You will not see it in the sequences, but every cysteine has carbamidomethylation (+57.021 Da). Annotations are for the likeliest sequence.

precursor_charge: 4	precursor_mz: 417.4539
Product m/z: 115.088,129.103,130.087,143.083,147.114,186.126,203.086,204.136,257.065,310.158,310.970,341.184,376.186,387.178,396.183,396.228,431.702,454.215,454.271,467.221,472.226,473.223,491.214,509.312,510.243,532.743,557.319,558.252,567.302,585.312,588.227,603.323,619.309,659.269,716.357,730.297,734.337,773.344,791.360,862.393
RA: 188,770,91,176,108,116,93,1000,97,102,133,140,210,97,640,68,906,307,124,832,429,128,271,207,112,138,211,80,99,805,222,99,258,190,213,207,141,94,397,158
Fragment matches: y1 +K = 147.114; y2 +G = 204.136; y4 +GD = 376.186; y5 +D = 491.214; y6 +K = 619.309; y6^2 = 310.158; y7 +D = 734.337; y8 +G = 791.360; y8^2 = 396.183; y9 +A = 862.393; y9^2 = 431.702; y10^2 +A = 467.221; y11^2 +M = 532.743; b5 = 603.323; y1-18 = 129.103; y1-17 = 130.087; y2-18 = 186.126; y8-18 = 773.344; y8-18^2 = 387.178; b3-18 = 341.184; b4-18 = 472.226; b5-18 = 585.312; b6-18 = 716.357; internal AA-28 = 115.088; internal AA = 143.083; internal MA = 203.086
Hits:
  ETKMLMAAGDKDGDGK	firm
Modified residues: none | Explained intensity: 79% | Cleavages seen: 10 of 15 | Protein: Parvalbumin alpha (PVALB, P20472) | Location: 82-97 | Stretches of unproven order: E1-L5, G13-D14

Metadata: In terms of species, the sample is from Homo sapiens. Protease used: trypsin. Precursors were fragmented using HCD.